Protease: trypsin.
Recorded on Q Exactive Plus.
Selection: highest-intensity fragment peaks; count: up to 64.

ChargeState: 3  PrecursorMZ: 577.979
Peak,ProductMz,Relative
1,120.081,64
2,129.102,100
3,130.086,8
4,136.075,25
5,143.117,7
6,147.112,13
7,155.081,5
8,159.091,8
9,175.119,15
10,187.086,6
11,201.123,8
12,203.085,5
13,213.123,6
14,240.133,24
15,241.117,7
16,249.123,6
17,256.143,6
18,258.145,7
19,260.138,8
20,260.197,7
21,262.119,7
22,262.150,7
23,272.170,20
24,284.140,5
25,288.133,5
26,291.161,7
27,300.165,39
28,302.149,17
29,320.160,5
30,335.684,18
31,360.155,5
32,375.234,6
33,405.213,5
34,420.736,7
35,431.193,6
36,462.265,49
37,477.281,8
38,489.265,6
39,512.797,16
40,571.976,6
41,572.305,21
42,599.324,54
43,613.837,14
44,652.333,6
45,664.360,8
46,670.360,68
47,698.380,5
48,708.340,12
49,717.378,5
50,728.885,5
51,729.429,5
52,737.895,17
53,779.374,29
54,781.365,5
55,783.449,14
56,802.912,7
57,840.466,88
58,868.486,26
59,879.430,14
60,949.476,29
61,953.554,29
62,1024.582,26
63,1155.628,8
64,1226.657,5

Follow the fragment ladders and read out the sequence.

Precursor m/z 577.979, charge 3+, neutral mass 1730.915 Da.

Take water plus a proton (19.018) as the start and read the y series from the C-terminus:
y1 175.119: +156.101 = R
y2 262.150: +87.031 = S
y3 375.234: +113.084 = L/I
y4 462.265: +87.031 = S
y5 599.324: +137.059 = H
y6 670.360: +71.036 = A
y7 783.449: +113.089 = L/I
y8 840.466: +57.017 = G
y9 953.554: +113.088 = L/I
y10 1024.582: +71.028 = A
y11 1155.628: +131.046 = M
y12 1226.657: +71.029 = A
Whole peptide (MH+) minus the last y ion: 505.27 = an unassigned stretch

b ladder, read from the N-terminal end, beginning with a proton (1.007):
b2 258.145: +257.138 = maybe E + K, or R + T; order not shown
b3 405.213: +147.068 = F
b? 708.340: +303.127 = maybe M(+15.99) + R; order not shown
b? 779.374: +71.034 = A
b? 949.476: +170.102 = maybe A + V, or G + L/I; order not shown

From b 405.213, y 1226.657 and the neutral mass: 101.06 = T

Together the steps give (257.138 Da)FTAMALGLAHSLSR, with each open stretch written as its mass. L stands for leucine or isoleucine, which have the same mass.

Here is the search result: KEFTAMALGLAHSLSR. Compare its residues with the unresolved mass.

257.138 Da is KE, whose residues add up to 257.138.
Peptide mass: 1730.914 Da (calculated).

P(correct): 99%
Assignments:
* 120.081 = imm(F)
* 175.119 = y1
* 201.123 = int SL
* 203.085 = int AM
* 240.133 = b2-H2O
* 241.117 = b2-NH3
* 249.123 = int FT
* 258.145 = b2
* 262.150 = y2
* 291.161 = y5-H2O++
* 300.165 = y5++
* 302.149 = int FTA-H2O
* 320.160 = int FTA
* 335.684 = y6++
* 375.234 = y3
* 405.213 = b3
* 420.736 = y8++
* 462.265 = y4
* 477.281 = y9++
* 512.797 = y10++
* 571.976 = precursor-H2O+++
* 572.305 = precursor-NH3+++
* 599.324 = y5
* 613.837 = y12++
* 664.360 = y13++
* 670.360 = y6
* 708.340 = b6
* 728.885 = y14-H2O++
* 737.895 = y14++
* 779.374 = b7
* 783.449 = y7
* 840.466 = y8
* 949.476 = b9
* 953.554 = y9
* 1024.582 = y10
* 1155.628 = y11
* 1226.657 = y12